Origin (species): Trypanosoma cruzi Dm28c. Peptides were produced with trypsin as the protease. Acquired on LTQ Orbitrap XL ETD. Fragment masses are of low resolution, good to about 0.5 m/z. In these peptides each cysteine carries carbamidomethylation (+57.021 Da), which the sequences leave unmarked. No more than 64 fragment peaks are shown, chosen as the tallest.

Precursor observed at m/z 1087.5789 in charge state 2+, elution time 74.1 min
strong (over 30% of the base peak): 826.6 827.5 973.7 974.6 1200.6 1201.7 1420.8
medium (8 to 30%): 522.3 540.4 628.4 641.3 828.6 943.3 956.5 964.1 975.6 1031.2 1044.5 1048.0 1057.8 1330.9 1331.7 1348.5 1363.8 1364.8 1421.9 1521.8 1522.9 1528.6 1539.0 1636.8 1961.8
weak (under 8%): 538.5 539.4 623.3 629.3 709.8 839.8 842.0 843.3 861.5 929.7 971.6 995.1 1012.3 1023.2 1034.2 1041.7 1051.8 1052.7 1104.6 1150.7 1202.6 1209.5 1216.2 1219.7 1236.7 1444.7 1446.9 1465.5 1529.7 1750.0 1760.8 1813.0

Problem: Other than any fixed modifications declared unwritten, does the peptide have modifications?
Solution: The answer is no.

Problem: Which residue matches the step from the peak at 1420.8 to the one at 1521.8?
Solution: The gap is 101.0, which matches threonine (T), residue mass 101.0.

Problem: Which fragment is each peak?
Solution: y6 628.4, y8 +PT 826.6, y9 +F 973.7, y11 +LN 1200.6, y12 +Y 1363.8, y13 +G 1420.8, y14 +T 1521.8, y15 +D 1636.8, y16 +L 1750.0, y19(2+) +PDV 1031.2, b5 538.5, b12 1348.5, b14-H2O 1528.6, b17-NH3 1813.0, b9-H2O or y9-NH3 956.5, y6 M+1 629.3, y8 M+1 827.5, y13 M+1 1421.9

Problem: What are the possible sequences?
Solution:
1) IPDVLDTGYLNFPTPSVLGR	99%

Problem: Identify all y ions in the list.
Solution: y6, y8, y9, y11, y12, y13, y14, y15, y16 and y19.

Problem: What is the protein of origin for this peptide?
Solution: B box-type domain-containing protein (TCDM_02895, V5BQ77), residues 459 to 478.

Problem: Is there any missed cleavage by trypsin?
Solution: Missed sites: 0.